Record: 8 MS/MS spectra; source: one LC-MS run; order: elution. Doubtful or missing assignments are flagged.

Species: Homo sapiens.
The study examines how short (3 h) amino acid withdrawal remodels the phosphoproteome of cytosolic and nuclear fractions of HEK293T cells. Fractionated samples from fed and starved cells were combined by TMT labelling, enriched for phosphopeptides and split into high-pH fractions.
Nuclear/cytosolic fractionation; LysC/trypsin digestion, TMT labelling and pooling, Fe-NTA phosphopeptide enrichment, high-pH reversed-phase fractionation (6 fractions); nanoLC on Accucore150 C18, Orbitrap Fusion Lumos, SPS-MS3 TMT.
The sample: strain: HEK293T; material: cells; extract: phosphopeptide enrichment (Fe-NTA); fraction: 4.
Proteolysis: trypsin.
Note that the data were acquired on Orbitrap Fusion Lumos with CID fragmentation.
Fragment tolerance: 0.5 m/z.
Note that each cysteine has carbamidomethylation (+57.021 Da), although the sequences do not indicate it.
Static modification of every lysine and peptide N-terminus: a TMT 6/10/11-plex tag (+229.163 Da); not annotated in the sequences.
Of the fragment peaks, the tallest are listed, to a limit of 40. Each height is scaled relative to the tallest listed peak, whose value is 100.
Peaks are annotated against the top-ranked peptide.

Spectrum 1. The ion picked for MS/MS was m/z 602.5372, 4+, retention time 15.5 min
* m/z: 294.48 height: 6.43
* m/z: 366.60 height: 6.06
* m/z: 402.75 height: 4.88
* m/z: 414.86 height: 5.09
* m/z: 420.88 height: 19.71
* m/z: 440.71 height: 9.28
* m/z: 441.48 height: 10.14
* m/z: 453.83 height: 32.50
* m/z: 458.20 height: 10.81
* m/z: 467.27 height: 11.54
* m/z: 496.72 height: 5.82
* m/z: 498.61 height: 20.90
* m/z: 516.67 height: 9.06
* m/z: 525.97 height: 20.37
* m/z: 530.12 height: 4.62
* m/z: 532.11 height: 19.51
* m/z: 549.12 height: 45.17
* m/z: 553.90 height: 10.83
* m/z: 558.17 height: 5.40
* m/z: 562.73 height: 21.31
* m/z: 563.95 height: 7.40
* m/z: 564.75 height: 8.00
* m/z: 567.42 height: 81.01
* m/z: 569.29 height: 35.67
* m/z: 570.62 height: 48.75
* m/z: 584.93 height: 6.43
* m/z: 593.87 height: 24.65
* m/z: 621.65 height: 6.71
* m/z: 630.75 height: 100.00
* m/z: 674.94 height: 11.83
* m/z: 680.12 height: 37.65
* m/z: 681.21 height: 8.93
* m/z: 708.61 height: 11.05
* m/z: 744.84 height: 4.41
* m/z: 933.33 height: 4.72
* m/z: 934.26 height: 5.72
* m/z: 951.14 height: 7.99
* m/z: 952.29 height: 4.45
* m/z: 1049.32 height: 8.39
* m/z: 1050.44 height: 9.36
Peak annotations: 440.71 [y6^2], 498.61 [y7^2 +D], 549.12 [y8^2 +T], 630.75 [y9^2 +Y], 420.88 [y9^3], 680.12 [y10^2 +V], 453.83 [y10^3], 496.72 [y11^3 +E], 1049.32 [b7], 1050.44 [b8-98], 525.97 [b8-98^2 or y12^3]
Candidates:
1. GYTS[Phospho]DSEVYTDHGRPGK (confidence 0.50)
2. GYT[Phospho]SDSEVYTDHGRPGK (confidence 0.25)
3. GYTSDS[Phospho]EVYTDHGRPGK (confidence 0.20)
Positional isomers that this scan does not fully resolve.

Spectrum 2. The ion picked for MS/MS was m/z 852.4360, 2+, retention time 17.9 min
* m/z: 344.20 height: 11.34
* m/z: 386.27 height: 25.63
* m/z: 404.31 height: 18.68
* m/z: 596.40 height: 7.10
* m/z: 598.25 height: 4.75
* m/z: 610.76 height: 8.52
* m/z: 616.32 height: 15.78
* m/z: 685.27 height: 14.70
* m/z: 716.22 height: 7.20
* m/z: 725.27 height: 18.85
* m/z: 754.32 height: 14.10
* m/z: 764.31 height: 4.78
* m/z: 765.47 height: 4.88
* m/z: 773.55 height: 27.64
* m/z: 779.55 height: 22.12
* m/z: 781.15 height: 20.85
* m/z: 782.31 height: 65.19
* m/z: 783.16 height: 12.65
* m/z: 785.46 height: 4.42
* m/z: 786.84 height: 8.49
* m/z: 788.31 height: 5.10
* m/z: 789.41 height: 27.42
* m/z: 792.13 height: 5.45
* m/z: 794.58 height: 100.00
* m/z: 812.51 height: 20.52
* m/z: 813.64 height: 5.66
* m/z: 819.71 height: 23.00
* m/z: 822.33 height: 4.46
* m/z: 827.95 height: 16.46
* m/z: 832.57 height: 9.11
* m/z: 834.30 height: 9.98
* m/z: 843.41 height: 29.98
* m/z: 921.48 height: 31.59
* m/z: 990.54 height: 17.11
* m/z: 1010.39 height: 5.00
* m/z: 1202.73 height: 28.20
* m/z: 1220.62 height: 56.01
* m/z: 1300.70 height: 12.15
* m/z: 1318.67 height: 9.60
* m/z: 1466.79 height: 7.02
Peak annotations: 404.31 [y3 +TQR], 616.32 [y5 +PD], 1318.67 [y11], 386.27 [b1 +R], 596.40 [b3 +PL], 921.48 [b6 +PVE], 1300.70 [b9 +S[Phospho]PD], 598.25 [y5-18], 685.27 [y6-98], 1010.39 [y9-98], 1220.62 [y11-98], 990.54 [b7-98], 1202.73 [b9-98], 716.22 [b11-98^2], 764.31 [a5], 843.41 [parent-18^2]
Candidates:
1. RPLPVES[Phospho]PDTQR (confidence 0.99)
Calculated monoisotopic mass: 1702.8606 Da | Intensity explained: 39%

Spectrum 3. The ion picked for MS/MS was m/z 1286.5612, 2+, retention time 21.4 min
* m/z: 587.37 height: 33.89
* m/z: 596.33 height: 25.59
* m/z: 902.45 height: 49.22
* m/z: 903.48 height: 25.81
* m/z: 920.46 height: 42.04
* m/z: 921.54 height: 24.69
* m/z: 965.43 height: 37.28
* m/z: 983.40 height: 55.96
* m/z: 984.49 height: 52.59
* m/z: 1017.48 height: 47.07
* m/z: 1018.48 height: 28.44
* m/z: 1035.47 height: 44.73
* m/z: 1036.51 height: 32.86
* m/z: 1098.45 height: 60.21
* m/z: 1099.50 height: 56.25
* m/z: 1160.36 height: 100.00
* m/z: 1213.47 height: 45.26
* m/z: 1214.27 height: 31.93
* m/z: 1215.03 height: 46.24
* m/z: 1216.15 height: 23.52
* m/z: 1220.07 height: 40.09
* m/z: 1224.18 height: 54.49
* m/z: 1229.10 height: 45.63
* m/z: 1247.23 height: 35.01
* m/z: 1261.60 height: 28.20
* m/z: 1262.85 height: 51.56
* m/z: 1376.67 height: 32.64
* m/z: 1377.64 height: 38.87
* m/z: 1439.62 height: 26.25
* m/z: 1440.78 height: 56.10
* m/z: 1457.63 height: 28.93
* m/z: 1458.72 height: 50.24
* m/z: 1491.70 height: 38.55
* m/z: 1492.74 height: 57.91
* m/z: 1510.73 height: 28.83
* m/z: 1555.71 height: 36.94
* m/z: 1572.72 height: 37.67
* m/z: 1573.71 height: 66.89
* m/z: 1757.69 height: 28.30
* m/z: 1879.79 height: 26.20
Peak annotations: 596.33 [y3 +YGK], 983.40 [y6 +EEE], 1098.45 [y7 +D], 1213.47 [y8 +D], 1457.63 [y10 +ED], 1572.72 [y11 +D], 587.37 [b1 +K], 1439.62 [y10-18], 902.45 [b4-98], 1017.48 [b5-98], 1261.60 [b7-98], 1376.67 [b8-98], 1491.70 [b9-98], 903.48 [b4-98 isotope], 1018.48 [b5-98 isotope], 1214.27 [y8 isotope]
Candidates:
1. KMS[Phospho]DDEDDDEEEYGK (confidence 0.99)
Calculated monoisotopic mass: 2571.1180 Da | Intensity explained: 36%

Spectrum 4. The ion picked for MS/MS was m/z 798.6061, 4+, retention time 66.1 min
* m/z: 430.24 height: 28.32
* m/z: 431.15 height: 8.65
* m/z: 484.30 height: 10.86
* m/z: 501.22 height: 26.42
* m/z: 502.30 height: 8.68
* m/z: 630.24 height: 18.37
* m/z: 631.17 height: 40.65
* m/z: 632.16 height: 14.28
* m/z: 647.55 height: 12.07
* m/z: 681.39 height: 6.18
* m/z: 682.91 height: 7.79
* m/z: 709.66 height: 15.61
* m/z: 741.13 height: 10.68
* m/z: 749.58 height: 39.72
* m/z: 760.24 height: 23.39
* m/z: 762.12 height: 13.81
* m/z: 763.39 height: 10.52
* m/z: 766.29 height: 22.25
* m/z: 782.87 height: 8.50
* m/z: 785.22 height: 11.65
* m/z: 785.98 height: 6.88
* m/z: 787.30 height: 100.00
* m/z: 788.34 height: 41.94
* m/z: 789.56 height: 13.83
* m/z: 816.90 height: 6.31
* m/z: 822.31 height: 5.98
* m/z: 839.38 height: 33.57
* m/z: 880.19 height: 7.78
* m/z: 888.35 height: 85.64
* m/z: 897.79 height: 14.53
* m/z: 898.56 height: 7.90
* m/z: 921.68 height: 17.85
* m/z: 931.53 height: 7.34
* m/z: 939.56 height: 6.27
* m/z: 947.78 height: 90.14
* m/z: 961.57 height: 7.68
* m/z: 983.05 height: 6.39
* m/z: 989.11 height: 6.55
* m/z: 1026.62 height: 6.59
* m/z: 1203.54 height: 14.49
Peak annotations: 501.22 [y5], 630.24 [y6 +E], 839.38 [y16^2], 888.35 [y17^2 +P], 961.57 [y18^2 +M[Oxidation]], 787.30 [b5], 484.30 [y5-17], 430.24 [y4 or a2], 762.12 [y14^2 or y15-98^2], 502.30 [y5 isotope], 788.34 [b5 isotope]
Candidates:
1. MPETVPQEEM[Oxidation]PGPPLNSES[Phospho]GEEAPTGR (confidence 0.55)
2. MPETVPQEEM[Oxidation]PGPPLNS[Phospho]ESGEEAPTGR (confidence 0.25)
3. M[Oxidation]PETVPQEEMPGPPLNS[Phospho]ESGEEAPTGR (confidence 0.05)
Positional isomers that this scan does not fully resolve.

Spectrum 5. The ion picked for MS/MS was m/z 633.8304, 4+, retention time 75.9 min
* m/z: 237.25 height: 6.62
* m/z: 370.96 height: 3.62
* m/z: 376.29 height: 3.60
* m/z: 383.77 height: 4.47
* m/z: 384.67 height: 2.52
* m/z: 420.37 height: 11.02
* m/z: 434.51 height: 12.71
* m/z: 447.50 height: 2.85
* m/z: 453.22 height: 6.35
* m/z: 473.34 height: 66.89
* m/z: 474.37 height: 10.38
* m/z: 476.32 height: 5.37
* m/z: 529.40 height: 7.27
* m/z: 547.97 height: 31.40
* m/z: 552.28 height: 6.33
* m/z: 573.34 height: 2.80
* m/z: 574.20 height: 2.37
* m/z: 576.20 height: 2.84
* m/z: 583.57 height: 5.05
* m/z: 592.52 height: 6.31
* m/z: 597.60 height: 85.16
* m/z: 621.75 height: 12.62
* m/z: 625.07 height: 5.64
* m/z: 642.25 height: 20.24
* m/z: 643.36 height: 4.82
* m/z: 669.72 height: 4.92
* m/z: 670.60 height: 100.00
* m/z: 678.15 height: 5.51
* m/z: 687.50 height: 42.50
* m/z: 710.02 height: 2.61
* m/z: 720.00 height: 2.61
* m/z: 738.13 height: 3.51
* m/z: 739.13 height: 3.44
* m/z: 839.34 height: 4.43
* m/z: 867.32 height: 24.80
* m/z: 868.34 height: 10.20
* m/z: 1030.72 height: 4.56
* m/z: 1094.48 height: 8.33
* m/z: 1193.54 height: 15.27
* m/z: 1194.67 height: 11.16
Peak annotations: 376.29 [y1 +K], 473.34 [y2 +P], 237.25 [y2^2], 383.77 [y5^2 +PPV], 621.75 [y9^2], 670.60 [y10^2 +P], 720.00 [y11^2 +V], 642.25 [b4], 1094.48 [b8], 547.97 [b8^2], 1193.54 [b9 +V], 597.60 [b9^2], 474.37 [y2 isotope], 643.36 [b4 isotope], 1194.67 [b9 isotope]
Candidates:
1. EGPEPPEEVPPPTT[Phospho]PPVPK (confidence 0.80)
2. EGPEPPEEVPPPT[Phospho]TPPVPK (confidence 0.15)
Positional isomers that this scan does not fully resolve.

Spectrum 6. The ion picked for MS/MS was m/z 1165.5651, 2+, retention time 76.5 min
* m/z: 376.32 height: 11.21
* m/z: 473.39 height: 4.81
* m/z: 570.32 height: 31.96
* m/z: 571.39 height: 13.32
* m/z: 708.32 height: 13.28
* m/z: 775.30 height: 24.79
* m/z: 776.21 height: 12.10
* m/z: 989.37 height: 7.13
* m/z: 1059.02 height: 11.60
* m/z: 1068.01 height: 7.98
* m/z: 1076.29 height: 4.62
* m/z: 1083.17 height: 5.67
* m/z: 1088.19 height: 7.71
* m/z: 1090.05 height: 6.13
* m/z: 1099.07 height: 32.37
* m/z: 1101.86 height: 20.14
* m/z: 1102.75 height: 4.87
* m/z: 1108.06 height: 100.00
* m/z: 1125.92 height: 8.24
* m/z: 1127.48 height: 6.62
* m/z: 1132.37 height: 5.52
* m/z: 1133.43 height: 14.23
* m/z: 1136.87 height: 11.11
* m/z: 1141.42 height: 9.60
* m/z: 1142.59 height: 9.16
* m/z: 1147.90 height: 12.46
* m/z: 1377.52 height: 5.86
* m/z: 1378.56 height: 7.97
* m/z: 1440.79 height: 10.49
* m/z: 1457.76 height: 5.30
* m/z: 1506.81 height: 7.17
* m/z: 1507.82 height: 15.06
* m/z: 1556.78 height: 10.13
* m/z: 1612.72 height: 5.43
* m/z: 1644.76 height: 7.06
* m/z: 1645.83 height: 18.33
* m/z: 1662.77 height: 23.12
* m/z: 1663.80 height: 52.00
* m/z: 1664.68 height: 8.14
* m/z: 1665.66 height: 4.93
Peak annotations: 376.32 [y1 +K], 473.39 [y2 +P], 570.32 [y3 +P], 775.30 [b5], 989.37 [b7 +TL], 1076.29 [b8 +S], 1377.52 [b11 +TAE], 1506.81 [b12 +E], 1457.76 [y12-98], 1662.77 [b14-98], 571.39 [y3 isotope], 776.21 [b5 isotope]
Candidates:
1. MEIGDTLSTAEESS[Phospho]PPK (confidence 0.85)
2. MEIGDTLSTAEES[Phospho]SPPK (confidence 0.15)
Positional isomers that this scan does not fully resolve.
Calculated monoisotopic mass: 2329.1166 Da | Intensity explained: 26%

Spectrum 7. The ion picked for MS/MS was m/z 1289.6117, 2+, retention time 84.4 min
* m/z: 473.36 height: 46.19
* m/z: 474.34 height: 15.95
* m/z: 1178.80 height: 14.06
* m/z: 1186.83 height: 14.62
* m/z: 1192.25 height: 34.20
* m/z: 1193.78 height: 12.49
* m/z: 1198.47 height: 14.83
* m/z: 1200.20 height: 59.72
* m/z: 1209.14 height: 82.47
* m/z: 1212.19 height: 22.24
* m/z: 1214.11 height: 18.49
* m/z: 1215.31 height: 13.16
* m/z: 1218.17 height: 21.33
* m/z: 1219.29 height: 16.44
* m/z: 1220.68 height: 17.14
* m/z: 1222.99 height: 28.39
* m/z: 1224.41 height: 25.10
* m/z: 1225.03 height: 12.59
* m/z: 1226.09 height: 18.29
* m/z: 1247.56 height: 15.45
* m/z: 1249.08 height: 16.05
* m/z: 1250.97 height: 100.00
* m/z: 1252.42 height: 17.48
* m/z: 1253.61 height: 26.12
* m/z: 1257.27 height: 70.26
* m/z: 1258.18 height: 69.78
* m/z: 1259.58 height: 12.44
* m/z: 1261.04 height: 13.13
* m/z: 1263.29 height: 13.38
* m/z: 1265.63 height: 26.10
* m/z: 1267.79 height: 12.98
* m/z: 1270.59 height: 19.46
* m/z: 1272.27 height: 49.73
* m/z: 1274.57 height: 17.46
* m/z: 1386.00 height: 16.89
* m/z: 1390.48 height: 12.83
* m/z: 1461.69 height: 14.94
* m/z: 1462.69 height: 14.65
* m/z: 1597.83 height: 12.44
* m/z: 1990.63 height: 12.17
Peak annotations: 473.36 [y2 +PK], 1461.69 [y12], 1390.48 [b10-98], 474.34 [y2 isotope], 1462.69 [y12 isotope]
Candidates:
1. EELM[Oxidation]S[Phospho]SDLEETAGSTSIPK (confidence 0.30)
2. EELM[Oxidation]SS[Phospho]DLEETAGSTSIPK (confidence 0.25)
Positional isomers that this scan does not fully resolve.

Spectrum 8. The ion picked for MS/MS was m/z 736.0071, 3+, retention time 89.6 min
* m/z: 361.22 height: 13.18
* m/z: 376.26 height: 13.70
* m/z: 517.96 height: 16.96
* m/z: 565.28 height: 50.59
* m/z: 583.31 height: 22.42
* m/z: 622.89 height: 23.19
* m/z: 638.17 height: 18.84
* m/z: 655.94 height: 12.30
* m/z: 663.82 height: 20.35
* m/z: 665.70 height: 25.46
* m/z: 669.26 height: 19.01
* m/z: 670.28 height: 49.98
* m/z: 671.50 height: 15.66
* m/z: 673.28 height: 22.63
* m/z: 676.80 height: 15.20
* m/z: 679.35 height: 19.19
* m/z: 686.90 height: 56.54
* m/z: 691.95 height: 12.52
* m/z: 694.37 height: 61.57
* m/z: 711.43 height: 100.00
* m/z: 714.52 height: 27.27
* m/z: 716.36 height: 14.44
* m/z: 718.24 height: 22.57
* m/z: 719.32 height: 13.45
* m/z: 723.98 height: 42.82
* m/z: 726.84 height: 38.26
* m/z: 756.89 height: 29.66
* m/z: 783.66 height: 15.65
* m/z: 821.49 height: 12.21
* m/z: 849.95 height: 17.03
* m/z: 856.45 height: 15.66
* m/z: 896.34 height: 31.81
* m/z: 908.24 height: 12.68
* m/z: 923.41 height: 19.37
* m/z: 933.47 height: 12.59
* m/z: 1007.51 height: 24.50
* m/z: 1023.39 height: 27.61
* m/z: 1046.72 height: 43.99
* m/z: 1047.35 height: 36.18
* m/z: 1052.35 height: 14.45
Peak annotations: 361.22 [y3 +SVR], 565.28 [y5 +GM[Oxidation]], 694.37 [y6 +E], 908.24 [y8 +DV], 1023.39 [y9 +D], 655.94 [y12^2 +SSL], 896.34 [b6], 756.89 [b12^2], 821.49 [b13^2 +E], 849.95 [b14^2 +G], 923.41 [b15^2 +M[Oxidation]], 583.31 [b9-18^2], 1007.51 [b17-18^2]
Candidates:
1. ASLS[Phospho]DLSSLDDVEGM[Oxidation]SVR (confidence 0.45)
2. AS[Phospho]LSDLSSLDDVEGM[Oxidation]SVR (confidence 0.40)
Positional isomers that this scan does not fully resolve.